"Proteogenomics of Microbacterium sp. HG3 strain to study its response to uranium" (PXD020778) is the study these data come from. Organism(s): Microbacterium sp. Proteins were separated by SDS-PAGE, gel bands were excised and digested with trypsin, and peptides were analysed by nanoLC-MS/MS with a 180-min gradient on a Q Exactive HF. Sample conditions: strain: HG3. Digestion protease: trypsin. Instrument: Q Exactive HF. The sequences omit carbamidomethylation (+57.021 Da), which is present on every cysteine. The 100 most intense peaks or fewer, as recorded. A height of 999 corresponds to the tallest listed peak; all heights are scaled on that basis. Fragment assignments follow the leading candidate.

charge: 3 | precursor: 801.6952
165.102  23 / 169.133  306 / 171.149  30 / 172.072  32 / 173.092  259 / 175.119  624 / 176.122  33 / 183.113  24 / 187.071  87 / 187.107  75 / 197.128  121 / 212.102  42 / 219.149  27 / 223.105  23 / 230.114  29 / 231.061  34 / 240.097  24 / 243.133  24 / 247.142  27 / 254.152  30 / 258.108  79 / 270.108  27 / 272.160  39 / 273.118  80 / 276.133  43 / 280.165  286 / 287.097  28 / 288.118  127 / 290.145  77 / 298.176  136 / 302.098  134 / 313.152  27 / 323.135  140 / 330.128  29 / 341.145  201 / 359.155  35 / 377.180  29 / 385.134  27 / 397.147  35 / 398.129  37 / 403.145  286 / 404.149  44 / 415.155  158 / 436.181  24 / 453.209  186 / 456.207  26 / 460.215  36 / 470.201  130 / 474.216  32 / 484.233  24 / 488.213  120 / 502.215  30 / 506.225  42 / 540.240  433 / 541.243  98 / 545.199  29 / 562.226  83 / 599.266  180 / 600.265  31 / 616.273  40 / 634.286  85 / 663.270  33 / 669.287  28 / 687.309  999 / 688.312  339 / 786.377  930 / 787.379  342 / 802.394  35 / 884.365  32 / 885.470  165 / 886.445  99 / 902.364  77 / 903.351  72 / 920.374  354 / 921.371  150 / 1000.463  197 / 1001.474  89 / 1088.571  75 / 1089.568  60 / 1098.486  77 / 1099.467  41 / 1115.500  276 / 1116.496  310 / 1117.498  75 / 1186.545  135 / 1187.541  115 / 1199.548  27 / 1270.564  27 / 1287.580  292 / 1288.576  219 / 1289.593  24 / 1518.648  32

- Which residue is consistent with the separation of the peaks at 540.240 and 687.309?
  Gap: 147.069 | Match: phenylalanine (F) | Residue mass: 147.068

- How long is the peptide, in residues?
  Residues: 22.

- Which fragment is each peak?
  687.31 -> y(5) | 786.38 -> y(6) | 175.12 -> y(1) | 540.24 -> y(4) | 920.37 -> b(9) | 787.38 -> y(6) iso1 | 688.31 -> y(5) iso1 | 1116.50 -> b(11) | 169.13 -> internal PV-CO | 1287.58 -> y(11) | 280.17 -> internal PVT-H2O | 403.15 -> internal TADD | 1115.50 -> y(9) | 173.09 -> internal AT | 1288.58 -> y(11) iso1 | 341.15 -> b(4)-H2O | 453.21 -> y(3) | 599.27 -> internal PVTADD | 415.16 -> internal QNGD | 921.37 -> b(9) iso1 | 298.18 -> internal PVT | 1186.55 -> y(10) | 302.10 -> internal ADD | 288.12 -> internal TAD | 197.13 -> internal PV | 488.21 -> b(5)-H2O | 1187.54 -> y(10) iso1 | 541.24 -> y(4) iso1 | 187.07 -> b(2) | 634.29 -> b(6) | 273.12 -> y(2)-NH3 | 258.11 -> b(3) | 1098.49 -> b(11)-H2O | 290.15 -> y(2) | 902.36 -> b(9)-H2O | 1117.50 -> b(11) iso1 | 903.35 -> b(9)-NH3 | 404.15 -> internal TADD iso1 | 276.13 -> internal FQ | 506.23 -> b(5) | 1099.47 -> b(11)-NH3 | 616.27 -> b(6)-H2O | 272.16 -> internal VTA | 359.16 -> b(4) | 231.06 -> internal DD | 176.12 -> y(1) iso1 | 172.07 -> internal NG | 600.27 -> internal PVTADD iso1 | 254.15 -> internal VTA-H2O | 377.18 -> internal TFQ | 330.13 -> internal DDV | 230.11 -> a(3) | 287.10 -> internal NGD | 270.11 -> internal GDP | 219.15 -> internal VF-CO | 247.14 -> internal VF | 1270.56 -> b(13)-H2O | 240.10 -> b(3)-H2O | 436.18 -> y(3)-NH3

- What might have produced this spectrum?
    EGATFQNGDPVTADDVVFSYDR (prob. 99%)

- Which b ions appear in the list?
  b2, b3, b4, b5, b6, b9 and b11.

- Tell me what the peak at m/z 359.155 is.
  m/z 359.155, ion b(4), the first 4 residues (EGAT), charge 1+.

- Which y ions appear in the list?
  y1, y2, y3, y4, y5, y6, y9, y10 and y11.